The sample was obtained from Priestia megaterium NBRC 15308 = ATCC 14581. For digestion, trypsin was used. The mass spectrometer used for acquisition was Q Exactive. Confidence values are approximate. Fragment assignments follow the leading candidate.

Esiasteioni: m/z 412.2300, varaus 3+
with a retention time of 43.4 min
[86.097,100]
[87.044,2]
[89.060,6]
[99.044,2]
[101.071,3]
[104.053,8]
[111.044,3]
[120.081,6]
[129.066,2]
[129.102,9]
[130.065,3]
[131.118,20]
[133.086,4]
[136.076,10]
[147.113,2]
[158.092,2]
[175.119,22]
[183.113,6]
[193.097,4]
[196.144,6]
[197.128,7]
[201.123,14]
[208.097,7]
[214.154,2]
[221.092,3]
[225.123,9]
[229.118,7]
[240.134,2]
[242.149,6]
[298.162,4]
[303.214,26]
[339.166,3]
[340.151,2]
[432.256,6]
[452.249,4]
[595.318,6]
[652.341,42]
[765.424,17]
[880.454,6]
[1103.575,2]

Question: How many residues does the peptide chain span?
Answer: 10 residues long.

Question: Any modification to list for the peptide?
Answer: No, none to report.

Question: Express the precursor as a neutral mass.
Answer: 1233.668 Da, where the mass equals 3 times (m/z − 1.00728).

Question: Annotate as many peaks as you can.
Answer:
y1 +R 175.119
y2 +K 303.214
y3 +E 432.256
y4 +Y 595.318
y4 2+ 298.162
y5 +G 652.341
y6 +L 765.424
y7 +D 880.454
b2 +LQ 242.149
y1-NH3 158.092
y9-H2O 1103.575
b2-NH3 225.123
b4-H2O 452.249
a2 214.154
internal-GY-CO 193.097
internal-LD-CO 201.123
internal-GY 221.092
internal-LD 229.118
imm. L/I 86.097
imm. Q 101.071
imm. Y 136.076

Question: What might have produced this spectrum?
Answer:
#1 LQLDLGYEKR (prob. 99%)

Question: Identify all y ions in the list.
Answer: y1, y2, y3, y4, y5, y6 and y7.

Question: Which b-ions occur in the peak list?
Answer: b2.

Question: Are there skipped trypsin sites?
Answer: Cleavage did not occur after K9; the total is 1.

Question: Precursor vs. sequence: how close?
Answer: Theoretical m/z = 412.2312, thus error = -2.9 ppm.